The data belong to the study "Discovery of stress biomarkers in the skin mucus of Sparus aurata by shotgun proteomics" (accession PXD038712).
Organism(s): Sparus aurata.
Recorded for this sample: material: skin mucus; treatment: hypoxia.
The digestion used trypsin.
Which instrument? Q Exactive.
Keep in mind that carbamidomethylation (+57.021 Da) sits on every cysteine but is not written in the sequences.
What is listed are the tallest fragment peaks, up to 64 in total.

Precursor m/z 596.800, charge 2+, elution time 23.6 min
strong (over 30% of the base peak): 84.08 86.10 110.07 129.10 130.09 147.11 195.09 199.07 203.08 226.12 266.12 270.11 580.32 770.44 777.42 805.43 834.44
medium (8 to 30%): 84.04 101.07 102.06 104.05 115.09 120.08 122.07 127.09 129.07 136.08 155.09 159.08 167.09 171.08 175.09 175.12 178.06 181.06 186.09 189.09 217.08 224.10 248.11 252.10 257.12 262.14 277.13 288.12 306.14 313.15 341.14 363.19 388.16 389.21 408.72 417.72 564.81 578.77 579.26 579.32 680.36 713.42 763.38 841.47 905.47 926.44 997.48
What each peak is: Imm-E-H2O (84.04), Imm-K-NH3 (84.08), a1 (102.06), Imm-M (104.05), y1-H2O (129.10), y1-NH3 (130.09), y1 (147.11), a2 (189.09), b2-H2O (199.07), b2 (217.08), int AGP (226.12), b3-H2O (270.11), b3 (288.12), b4-H2O (341.14), y7++ (389.21), y8-H2O++ (408.72), y8++ (417.72), y5 (579.32), y6 (680.36), y7-CH4SO (713.42), y8-CH4SO (770.44), y7 (777.42), y8 (834.44), y9-CH4SO (841.47), y9 (905.47)
Matches: {"ESAAGPTSM[Oxidation]VVK": "99%"}
Monoisotopic mass: 1191.5805 Da
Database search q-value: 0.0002
Source protein: Carnitine deficiency-associated gene expressed in ventricle 3 (CDV3, A0A671XH40)
Neutral mass: 1191.585 Da